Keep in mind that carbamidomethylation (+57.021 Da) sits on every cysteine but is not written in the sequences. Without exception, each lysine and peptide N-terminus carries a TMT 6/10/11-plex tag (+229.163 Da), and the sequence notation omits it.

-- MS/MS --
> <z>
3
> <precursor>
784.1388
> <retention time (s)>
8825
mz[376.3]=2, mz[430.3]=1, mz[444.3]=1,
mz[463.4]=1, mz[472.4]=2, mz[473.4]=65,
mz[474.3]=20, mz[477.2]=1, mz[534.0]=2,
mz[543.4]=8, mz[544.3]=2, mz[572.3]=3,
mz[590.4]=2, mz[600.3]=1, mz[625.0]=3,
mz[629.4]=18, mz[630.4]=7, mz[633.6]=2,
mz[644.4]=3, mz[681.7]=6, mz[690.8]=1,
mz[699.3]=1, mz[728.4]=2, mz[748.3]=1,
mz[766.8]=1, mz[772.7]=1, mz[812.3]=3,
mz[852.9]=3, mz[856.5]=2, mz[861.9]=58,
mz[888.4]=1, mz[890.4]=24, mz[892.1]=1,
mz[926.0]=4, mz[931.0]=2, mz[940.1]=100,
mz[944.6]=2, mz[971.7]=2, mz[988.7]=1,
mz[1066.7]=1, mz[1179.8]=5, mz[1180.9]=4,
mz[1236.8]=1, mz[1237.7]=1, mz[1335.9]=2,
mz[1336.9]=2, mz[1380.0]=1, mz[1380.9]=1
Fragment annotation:
473.4 → y2
861.9 → b14++
890.4 → b15++
474.3 → y2 isotope
629.4 → y4
543.4 → b3
630.4 → y4 isotope
1179.8 → b9
1180.9 → b9 isotope
812.3 → b13++
572.3 → y3
625.0 → b10-H2O++
644.4 → b4
376.3 → y1
544.3 → b3 isotope
Best candidate: TVITPDPLLSIDQVGVPK
ID confidence: near certain
Modified residues: only the fixed ones | Intensity explained: 59% | Backbone bonds with an ion: 8 of 17 | Source protein: DNA-directed RNA polymerase subunit (PAPYR_1390, A0ABQ8USU9) | Location: 362-379 | Protein's organism: Paratrimastix pyriformis | Observed mass: 2349.395 Da | Stretches of unproven order: T1-I3, P5-L9, S10-Q13

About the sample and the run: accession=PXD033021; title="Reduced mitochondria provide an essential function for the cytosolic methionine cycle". Sampled organism(s): Paratrimastix pyriformis. Experimental condition: material: cells; tmt channels: differential centrifugation subcellular fractions (LOPIT). Protease: trypsin. Note that the data were acquired on Orbitrap Fusion with CID fragmentation. Fragment tolerance: 0.5 m/z.